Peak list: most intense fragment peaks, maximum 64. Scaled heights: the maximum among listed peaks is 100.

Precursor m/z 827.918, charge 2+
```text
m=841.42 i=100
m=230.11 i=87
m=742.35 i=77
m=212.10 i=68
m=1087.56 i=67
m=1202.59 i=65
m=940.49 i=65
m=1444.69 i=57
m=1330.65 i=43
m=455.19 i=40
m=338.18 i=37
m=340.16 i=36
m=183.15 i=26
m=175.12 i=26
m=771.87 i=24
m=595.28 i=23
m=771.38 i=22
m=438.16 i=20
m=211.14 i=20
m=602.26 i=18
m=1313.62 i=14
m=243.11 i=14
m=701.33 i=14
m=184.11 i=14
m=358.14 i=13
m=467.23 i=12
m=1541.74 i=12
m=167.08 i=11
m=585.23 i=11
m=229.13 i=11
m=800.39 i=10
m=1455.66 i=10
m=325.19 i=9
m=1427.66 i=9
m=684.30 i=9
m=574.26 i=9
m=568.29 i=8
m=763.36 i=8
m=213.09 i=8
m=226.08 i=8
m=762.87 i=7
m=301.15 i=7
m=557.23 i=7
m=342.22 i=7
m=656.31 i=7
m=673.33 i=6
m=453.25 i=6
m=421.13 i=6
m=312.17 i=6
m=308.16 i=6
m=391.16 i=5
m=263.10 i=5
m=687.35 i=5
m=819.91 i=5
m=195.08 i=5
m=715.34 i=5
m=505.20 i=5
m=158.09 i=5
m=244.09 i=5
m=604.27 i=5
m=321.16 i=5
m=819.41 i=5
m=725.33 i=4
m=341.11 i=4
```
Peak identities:
ion	m/z
y6	841.42
y5	742.35
int PN	212.10
y8	1087.56
y9	1202.59
y7	940.49
y11	1444.69
y10	1330.65
int PNQD	455.19
y2	338.18
int PNQ	340.16
a2	183.15
y1	175.12
y12^2 iso1	771.87
y4	595.28
y12^2	771.38
b2	211.14
int PNQDF	602.26
y10-17	1313.62
int NQ	243.11
int PNQDFV	701.33
int PN-28	184.11
int NQD	358.14
y3	467.23
y12	1541.74
b3	325.19
y11-17	1427.66
y12-17^2 iso1	763.36
y12-17^2	762.87
b4	453.25
b3-17	308.16
int QDF	391.16
int DF	263.10
a6	687.35
precursor-17^2 iso1	819.91
b6	715.34
y1-17	158.09
y2-17	321.16
precursor-17^2	819.41
y5-17	725.33
Peptide call: IPNQDFVVFQEYR
Confidence: very high, 99%
Competing matches: n/a
Mods: none
Molecular formula: C77H111N19O22
Calculated mass: 1653.8151 Da
Backbone bonds with an ion: 12 of 12
Organism: Bombyx mori
Neutral mass: 1653.821 Da
Residues the ladder does not order: none

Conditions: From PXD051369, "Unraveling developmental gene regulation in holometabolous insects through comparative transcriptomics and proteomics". Sample from Bombyx mori. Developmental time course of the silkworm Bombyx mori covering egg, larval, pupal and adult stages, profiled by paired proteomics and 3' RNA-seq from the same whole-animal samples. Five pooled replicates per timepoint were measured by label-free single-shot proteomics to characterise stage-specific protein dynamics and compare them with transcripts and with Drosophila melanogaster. Recorded for this sample: material: whole animal; time: egg, freshly laid (white); stage: egg. Protein cleavage by trypsin. Fragmentation by HCD; spectra measured on Orbitrap Exploris 480.